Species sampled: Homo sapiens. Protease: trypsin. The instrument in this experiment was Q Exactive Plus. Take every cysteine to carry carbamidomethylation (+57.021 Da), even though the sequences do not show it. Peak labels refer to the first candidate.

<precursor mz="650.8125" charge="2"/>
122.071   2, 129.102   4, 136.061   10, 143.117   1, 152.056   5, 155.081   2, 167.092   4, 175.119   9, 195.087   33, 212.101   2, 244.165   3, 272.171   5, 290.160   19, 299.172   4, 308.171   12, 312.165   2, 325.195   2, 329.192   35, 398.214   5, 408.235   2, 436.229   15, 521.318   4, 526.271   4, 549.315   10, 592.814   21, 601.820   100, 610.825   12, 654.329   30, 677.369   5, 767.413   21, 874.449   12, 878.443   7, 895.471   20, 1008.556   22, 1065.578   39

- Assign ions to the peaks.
  - 175.12: y1 +R
- 329.19: y3 +PG
- 195.09: b2 +HG
- 308.17: b3 +L
- 436.23: b4 +Q
- 549.32: b5 +L
- 677.37: b7 +GA
- 312.17: y3-NH3
- 398.21: y4-H3PO4
- 526.27: y5-H3PO4
- 654.33: y7-H3PO4
- 767.41: y8-H3PO4
- 895.47: y9-H3PO4
- 1008.56: y10-H3PO4
- 1065.58: y11-H3PO4
- 290.16: b3-H2O
- 874.45: b9-H3PO4
- 167.09: a2
- 408.24: a4
- 521.32: a5
- 601.82: parent-H3PO4 2+
- 155.08: internal PG
- 299.17: internal GLQ

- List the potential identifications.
  HGLQLGAQS[+79.9663]PGR 99%